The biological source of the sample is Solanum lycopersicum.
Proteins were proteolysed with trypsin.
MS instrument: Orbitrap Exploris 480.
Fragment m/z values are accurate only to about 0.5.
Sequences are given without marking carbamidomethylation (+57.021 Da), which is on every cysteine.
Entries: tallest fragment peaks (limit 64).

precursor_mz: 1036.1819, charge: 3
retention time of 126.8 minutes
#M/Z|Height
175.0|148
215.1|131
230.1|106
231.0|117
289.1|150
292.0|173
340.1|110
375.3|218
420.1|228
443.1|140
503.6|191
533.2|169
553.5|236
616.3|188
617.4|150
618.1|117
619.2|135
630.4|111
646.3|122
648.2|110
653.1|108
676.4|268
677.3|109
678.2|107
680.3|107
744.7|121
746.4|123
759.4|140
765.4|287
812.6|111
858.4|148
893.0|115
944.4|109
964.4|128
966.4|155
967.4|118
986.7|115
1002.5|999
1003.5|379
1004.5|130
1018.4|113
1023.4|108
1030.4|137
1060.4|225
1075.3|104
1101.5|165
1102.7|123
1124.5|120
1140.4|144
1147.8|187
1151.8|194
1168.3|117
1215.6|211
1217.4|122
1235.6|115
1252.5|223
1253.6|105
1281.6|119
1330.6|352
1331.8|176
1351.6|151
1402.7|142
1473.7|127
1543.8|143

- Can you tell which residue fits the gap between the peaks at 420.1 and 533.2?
  The step is 113.1; leucine or isoleucine (L/I) has residue mass 113.1 and matches it.

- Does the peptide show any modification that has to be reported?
  No reportable modification.

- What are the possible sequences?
  MCQLLDDFTQVLVAAADNVGSNQLQSIR - near certain

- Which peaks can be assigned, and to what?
  175.0: y1
375.3: y3
616.3: y5
858.4: y7
1002.5: y9
1101.5: y10
1215.6: y11
1330.6: y12
1543.8: y15
292.0: b2
420.1: b3
533.2: b4
646.3: b5
1023.4: b8
1124.5: b9
1252.5: b10
1351.6: b11
1030.4: prec-H2O 3+
1102.7: y10 13C
1253.6: b10 13C
1331.8: y12 13C

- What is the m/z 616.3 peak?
  The ion y5 accounts for m/z 616.3: the last 5 residues (LQSIR), charge 1+.

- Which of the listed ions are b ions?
  b2, b3, b4, b5, b8, b9, b10 and b11.